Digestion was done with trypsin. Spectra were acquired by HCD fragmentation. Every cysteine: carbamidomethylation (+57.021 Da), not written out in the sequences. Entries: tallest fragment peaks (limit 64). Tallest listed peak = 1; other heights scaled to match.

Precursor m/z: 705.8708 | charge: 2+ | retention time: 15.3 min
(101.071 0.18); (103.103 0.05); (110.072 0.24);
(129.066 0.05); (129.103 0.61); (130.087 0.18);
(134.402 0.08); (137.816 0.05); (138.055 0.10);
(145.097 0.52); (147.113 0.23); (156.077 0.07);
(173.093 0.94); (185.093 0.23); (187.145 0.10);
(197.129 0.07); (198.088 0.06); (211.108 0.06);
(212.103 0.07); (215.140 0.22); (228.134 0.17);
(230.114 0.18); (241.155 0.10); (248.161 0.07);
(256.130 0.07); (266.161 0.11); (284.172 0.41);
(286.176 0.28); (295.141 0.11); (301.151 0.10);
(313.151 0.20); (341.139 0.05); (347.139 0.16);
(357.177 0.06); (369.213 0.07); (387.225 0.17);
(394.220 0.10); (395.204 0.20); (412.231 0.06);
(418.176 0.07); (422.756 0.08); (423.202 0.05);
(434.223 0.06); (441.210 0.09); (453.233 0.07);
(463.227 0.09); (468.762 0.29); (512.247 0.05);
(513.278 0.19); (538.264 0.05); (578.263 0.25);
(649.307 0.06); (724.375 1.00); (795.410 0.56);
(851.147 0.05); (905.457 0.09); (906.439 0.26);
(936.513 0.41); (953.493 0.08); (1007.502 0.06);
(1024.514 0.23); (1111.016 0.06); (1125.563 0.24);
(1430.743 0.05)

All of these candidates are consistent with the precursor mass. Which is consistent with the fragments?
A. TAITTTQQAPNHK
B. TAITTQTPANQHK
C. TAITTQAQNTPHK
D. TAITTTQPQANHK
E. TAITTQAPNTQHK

Result: E, TAITTQAPNTQHK. Matches (b and y ions) = 7 for A, 9 for B, 9 for C, 7 for D and 11 for E.

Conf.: almost certain
Peak annotations: 147.113 is y1, 284.172 is y2, 412.231 is y3, 513.278 is y4, 724.375 is y6, 795.410 is y7, 1024.514 is y9, 1125.563 is y10, 173.093 is b2, 286.176 is b3, 387.225 is b4, 129.103 is y1-H2O, 130.087 is y1-NH3, 266.161 is y2-H2O, 394.220 is y3-H2O, 395.204 is y3-NH3, 905.457 is y8-H2O, 906.439 is y8-NH3, 453.233 is y8-H2O²⁺, 369.213 is b4-H2O, 145.097 is a2, 187.145 is int. IT-CO, 197.129 is int. IT-H2O, 212.103 is int. PN, 215.140 is int. IT, 230.114 is int. TQ, 295.141 is int. PNT-H2O, 301.151 is int. TQA, 313.151 is int. PNT, 441.210 is int. PNTQ, 101.071 is imm Q, 110.072 is imm H